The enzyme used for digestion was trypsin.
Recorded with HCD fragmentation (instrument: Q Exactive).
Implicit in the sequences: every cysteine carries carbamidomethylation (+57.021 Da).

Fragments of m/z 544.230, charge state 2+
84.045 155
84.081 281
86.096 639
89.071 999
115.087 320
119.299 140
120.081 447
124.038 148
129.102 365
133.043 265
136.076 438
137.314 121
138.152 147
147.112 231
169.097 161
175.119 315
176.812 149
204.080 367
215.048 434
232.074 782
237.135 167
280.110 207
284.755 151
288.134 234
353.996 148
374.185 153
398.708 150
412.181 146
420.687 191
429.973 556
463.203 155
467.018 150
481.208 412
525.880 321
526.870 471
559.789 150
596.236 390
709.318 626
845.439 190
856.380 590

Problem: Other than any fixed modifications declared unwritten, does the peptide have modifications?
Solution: Nope.

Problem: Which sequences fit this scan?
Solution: ACFIDCSSK (prob. 99%)

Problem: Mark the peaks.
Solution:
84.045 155 ?
84.081 281 imm(K-NH3)
86.096 639 imm(L/I)
89.071 999 ?
115.087 320 ?
119.299 140 ?
120.081 447 imm(F)
124.038 148 ?
129.102 365 y1-H2O+
133.043 265 imm(C(cam))
136.076 438 ?
137.314 121 ?
138.152 147 ?
147.112 231 y1+
169.097 161 ?
175.119 315 ?
176.812 149 ?
204.080 367 a2+
215.048 434 ?
232.074 782 b2+
237.135 167 ?
280.110 207 ?
284.755 151 ?
288.134 234 ?
353.996 148 ?
374.185 153 ?
398.708 150 ?
412.181 146 ?
420.687 191 ?
429.973 556 ?
463.203 155 y4-H2O+
467.018 150 ?
481.208 412 y4+
525.880 321 ?
526.870 471 ?
559.789 150 ?
596.236 390 y5+
709.318 626 y6+
845.439 190 ?
856.380 590 y7+

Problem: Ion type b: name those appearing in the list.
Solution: b2.

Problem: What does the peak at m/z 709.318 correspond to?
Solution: The signal at m/z 709.318 is annotated y6+: the last 6 residues (IDCSSK), charge 1+.

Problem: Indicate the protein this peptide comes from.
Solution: At5g60520 (MUF9.15, Q9FKJ5, Arabidopsis thaliana), residues 83 to 91 (not unique: other genes encoding it, 1).

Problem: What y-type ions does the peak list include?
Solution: y1, y4, y5, y6 and y7.